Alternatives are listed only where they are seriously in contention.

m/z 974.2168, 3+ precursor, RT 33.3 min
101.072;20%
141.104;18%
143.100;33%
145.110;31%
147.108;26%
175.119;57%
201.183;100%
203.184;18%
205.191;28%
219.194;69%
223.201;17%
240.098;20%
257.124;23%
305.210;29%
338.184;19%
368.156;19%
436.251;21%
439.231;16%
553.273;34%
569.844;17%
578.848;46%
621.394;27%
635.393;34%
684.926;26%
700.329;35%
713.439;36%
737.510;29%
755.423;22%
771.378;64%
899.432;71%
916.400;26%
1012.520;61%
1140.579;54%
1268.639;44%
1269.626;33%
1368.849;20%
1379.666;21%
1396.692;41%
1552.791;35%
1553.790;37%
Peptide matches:
#1 (+304.21)-K(+304.21)FANSLVGVQQQLQAFNTYR (almost certain, 99%)
Mods: an iTRAQ 8-plex tag on the N-terminus and an iTRAQ 8-plex tag on K1
Molecular formula: C118[13C]14H210N36[15N]2O36
Error: +3.6 ppm
Matched intensity: 63%
Cleavages seen: 16 of 19
Identified fragments: 101.072 imm Q | 175.119 y1 | 257.124 int(QQ) | 305.210 tag ion | 338.184 y2 | 439.231 y3 | 553.273 y4 | 569.844 b5-H2O(2+) | 578.848 b5(2+) | 635.393 b6(2+) | 684.926 b7(2+) | 700.329 y5 | 713.439 b8(2+) | 737.510 b1 | 771.378 y6 | 899.432 y7 | 1012.520 y8 | 1140.579 y9 | 1268.639 y10 | 1368.849 b7 | 1379.666 y11-NH3 | 1396.692 y11 | 1552.791 y13 | 1553.790 y13 isotope

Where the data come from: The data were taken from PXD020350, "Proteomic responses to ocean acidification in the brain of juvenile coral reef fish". Organism: Acanthochromis polyacanthus. Experimental condition: material: whole brain; time: juvenile, 5 weeks old; extract: protein, tryptic peptides, SCX fractionated; mixed channels: control and elevated CO2 (short-term, long-term, inter-generational) for sensitive and tolerant parental phenotypes. Protein cleavage by trypsin. MS instrument: Q Exactive HF.